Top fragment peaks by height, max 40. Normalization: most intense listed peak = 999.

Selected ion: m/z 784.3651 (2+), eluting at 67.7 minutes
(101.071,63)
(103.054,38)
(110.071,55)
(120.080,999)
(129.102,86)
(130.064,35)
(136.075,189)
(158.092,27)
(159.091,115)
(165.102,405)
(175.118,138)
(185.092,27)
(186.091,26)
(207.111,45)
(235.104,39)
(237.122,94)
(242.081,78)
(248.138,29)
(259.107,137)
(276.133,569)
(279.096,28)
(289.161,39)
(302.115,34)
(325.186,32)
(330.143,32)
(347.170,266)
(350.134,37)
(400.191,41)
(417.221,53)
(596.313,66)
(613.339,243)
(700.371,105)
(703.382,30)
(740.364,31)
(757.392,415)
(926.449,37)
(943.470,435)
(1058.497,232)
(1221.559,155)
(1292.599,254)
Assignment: FQAYDWGSPVQNR
Confidence in the match: 0.99
Modified residues: none; Matched intensity: 83%; Bond coverage: 10 of 12; Order not shown by the fragments: F1-Q2, P9-V10
Fragment assignments: 101.071 -> immonium Q; 120.080 -> immonium F; 136.075 -> immonium Y; 158.092 -> y1-NH3; 159.091 -> immonium W; 175.118 -> y1; 185.092 -> internal-SP; 248.138 -> a2; 259.107 -> b2-NH3; 276.133 -> b2; 279.096 -> internal-YD; 289.161 -> y2; 325.186 -> internal-PVQ; 330.143 -> b3-NH3; 347.170 -> b3; 350.134 -> internal-AYD; 400.191 -> y3-NH3; 417.221 -> y3; 596.313 -> y5-NH3; 613.339 -> y5; 700.371 -> y6; 740.364 -> y7-NH3; 757.392 -> y7; 926.449 -> y8-NH3; 943.470 -> y8; 1058.497 -> y9; 1221.559 -> y10; 1292.599 -> y11

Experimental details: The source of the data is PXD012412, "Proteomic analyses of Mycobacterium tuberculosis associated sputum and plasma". Species in the dataset: Mycobacterium tuberculosis and Homo sapiens. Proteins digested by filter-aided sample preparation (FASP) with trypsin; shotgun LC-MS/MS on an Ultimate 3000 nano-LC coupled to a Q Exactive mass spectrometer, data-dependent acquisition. Experimental condition: extract: FASP tryptic digest. Digestion of the proteins employed trypsin. Mass spectrometer Q Exactive, fragmentation HCD.